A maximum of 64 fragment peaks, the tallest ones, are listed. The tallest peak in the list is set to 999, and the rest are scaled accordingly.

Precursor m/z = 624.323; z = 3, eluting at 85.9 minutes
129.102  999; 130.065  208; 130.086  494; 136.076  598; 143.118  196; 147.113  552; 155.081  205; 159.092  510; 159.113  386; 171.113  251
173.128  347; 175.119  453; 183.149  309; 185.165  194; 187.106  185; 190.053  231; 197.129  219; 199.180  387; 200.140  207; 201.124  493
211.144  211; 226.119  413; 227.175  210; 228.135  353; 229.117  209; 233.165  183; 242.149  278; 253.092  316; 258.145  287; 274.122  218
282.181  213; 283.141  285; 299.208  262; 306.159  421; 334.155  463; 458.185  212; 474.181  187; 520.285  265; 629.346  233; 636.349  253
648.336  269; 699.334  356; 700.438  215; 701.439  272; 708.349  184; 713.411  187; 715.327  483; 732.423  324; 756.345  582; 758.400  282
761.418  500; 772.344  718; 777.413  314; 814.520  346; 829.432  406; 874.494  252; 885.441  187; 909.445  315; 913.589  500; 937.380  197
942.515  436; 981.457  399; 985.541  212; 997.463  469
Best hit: [Acetyl]-M[Oxidation]FHLQGPQLLQMLEK - high
Modifications: acetylation on the N-terminus and oxidation on M1; Calculated monoisotopic mass: 1869.9481 Da; Share of listed intensity explained: 30%; Cleavages seen: 9 of 14; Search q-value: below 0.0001
Assigned peaks:
129.102  999 [y1-H2O]; 130.065  208 [?]; 130.086  494 [y1-NH3]; 136.076  598 [?]; 143.118  196 [?]; 147.113  552 [y1]; 155.081  205 [?]; 159.092  510 [?]; 159.113  386 [?]; 171.113  251 [?]
173.128  347 [?]; 175.119  453 [?]; 183.149  309 [?]; 185.165  194 [?]; 187.106  185 [?]; 190.053  231 [b1]; 197.129  219 [?]; 199.180  387 [?]; 200.140  207 [?]; 201.124  493 [?]
211.144  211 [?]; 226.119  413 [?]; 227.175  210 [?]; 228.135  353 [?]; 229.117  209 [?]; 233.165  183 [?]; 242.149  278 [?]; 253.092  316 [?]; 258.145  287 [y2-H2O]; 274.122  218 [?]
282.181  213 [?]; 283.141  285 [internal QGP]; 299.208  262 [?]; 306.159  421 [?]; 334.155  463 [?]; 458.185  212 [?]; 474.181  187 [b3]; 520.285  265 [y4]; 629.346  233 [?]; 636.349  253 [?]
648.336  269 [y5]; 699.334  356 [?]; 700.438  215 [?]; 701.439  272 [?]; 708.349  184 [b6-CH4SO]; 713.411  187 [?]; 715.327  483 [b5]; 732.423  324 [?]; 756.345  582 [?]; 758.400  282 [?]
761.418  500 [y6]; 772.344  718 [b6]; 777.413  314 [?]; 814.520  346 [?]; 829.432  406 [?]; 874.494  252 [y7]; 885.441  187 [?]; 909.445  315 [?]; 913.589  500 [?]; 937.380  197 [?]
942.515  436 [?]; 981.457  399 [?]; 985.541  212 [y8-NH3]; 997.463  469 [b8]

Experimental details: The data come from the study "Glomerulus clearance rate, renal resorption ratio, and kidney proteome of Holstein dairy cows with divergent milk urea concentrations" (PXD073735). The sample was sourced from Bos taurus. Conditions of this sample: strain: German Holstein; material: kidney cortex and medulla; medium: total mixed ration, 15% crude protein. Proteins were subjected to digestion with trypsin. What were the spectra measured on? Q Exactive HF.